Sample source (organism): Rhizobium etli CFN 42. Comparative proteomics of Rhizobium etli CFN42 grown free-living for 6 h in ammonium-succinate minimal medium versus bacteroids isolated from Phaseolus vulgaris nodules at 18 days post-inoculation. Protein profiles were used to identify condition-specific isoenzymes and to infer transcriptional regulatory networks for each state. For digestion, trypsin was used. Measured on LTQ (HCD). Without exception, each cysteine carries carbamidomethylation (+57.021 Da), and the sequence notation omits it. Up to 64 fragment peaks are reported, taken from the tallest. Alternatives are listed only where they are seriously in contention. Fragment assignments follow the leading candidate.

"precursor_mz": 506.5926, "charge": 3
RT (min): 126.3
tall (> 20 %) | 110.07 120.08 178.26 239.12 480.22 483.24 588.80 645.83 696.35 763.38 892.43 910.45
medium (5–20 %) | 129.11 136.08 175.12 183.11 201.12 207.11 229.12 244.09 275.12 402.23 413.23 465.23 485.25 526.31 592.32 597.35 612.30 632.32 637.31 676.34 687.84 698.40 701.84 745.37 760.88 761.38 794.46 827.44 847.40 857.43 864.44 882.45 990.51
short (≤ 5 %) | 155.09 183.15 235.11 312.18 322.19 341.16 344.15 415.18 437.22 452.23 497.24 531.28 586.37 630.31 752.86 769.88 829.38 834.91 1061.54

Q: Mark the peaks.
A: [(110.07, "imm. H"), (136.08, "imm. Y"), (175.12, "y1"), (201.12, "a2"), (229.12, "b2"), (312.18, "y2"), (344.15, "int(DLD)"), (413.23, "y3"), (415.18, "int(DLDA)"), (526.31, "y4"), (531.28, "y9(2+)"), (597.35, "y5"), (698.40, "y6"), (827.44, "y7"), (990.51, "y8"), (1061.54, "y9")]

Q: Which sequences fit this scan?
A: LDLDAYETALTHR (firm, 99%)
Apparently also in the isolation window: HTPFFTNYRPQFYFR, charge 4, m/z 506.00; its peaks: b2 239.12, y2 322.19, b4 483.24, y3 485.25, b5 630.31, y4 632.32, y6 857.43